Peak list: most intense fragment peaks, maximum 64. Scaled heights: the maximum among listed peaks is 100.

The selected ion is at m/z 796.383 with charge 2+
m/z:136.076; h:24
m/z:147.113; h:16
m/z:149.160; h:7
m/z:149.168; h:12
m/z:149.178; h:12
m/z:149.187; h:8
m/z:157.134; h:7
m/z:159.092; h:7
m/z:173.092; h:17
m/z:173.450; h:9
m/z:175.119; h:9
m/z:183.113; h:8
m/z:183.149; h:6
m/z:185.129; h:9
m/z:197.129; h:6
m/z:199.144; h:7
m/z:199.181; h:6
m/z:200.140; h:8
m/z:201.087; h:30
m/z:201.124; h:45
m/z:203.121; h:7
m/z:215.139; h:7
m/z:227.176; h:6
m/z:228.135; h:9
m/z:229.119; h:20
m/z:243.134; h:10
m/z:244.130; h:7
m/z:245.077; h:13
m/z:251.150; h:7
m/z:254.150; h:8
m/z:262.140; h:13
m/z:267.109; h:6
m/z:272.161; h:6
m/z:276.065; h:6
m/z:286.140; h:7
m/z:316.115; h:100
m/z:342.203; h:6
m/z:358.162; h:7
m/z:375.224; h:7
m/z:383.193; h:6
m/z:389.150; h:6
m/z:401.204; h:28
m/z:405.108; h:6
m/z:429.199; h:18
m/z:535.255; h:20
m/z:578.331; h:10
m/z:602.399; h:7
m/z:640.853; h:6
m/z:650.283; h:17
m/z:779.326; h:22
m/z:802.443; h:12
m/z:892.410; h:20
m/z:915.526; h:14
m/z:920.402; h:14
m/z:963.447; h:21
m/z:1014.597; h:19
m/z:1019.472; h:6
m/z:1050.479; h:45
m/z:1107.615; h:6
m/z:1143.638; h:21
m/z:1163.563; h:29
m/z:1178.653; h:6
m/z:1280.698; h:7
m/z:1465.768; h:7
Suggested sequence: AEDILSAIEDC(+57.02)LDK
Confidence: secure
Alternatives: n/a
Modified residues: carbamidomethylation on C11
Calculated monoisotopic mass: 1590.7447 Da
Explained intensity: 67%
Protein match: CbiG (HMPREF0397_0029, D5R9Z4)
Organism: Fusobacterium nucleatum
Observed mass: 1590.751 Da
Peak annotations: y1 at 147.113, AI-CO internal at 157.134, a2 at 173.092, LS-H2O internal at 183.113, AI internal at 185.129, IL-CO internal at 199.181, b2 at 201.087, LS internal at 201.124, IE-CO internal at 215.139, IL internal at 227.176, DI internal at 229.119, IE internal at 243.134, y2-H2O at 244.130, ED internal at 245.077, LSA-H2O internal at 254.150, y2 at 262.140, LSA internal at 272.161, DC(+57.02) internal at 276.065, b3 at 316.115, DIL internal at 342.203, EDI internal at 358.162, y3 at 375.224, DC(+57.02)L internal at 389.150, a4 at 401.204, EDC(+57.02) internal at 405.108, b4 at 429.199, y4 at 535.255, y5 at 650.283, y6 at 779.326, y7 at 892.410, y8 at 963.447, y9 at 1050.479, y10 at 1163.563

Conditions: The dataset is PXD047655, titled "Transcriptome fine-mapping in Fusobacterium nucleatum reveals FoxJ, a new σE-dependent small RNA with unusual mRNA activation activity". The sample was prepared from Fusobacterium nucleatum subsp. nucleatum ATCC 23726. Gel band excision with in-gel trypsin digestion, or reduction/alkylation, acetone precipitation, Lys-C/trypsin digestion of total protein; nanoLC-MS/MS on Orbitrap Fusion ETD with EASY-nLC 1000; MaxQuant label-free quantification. Experimental condition: strain: ATCC 23726; material: cells; genome: NZ_CP028109.1. Proteolysis was carried out with trypsin. Mass spectrometer Orbitrap Fusion, fragmentation HCD.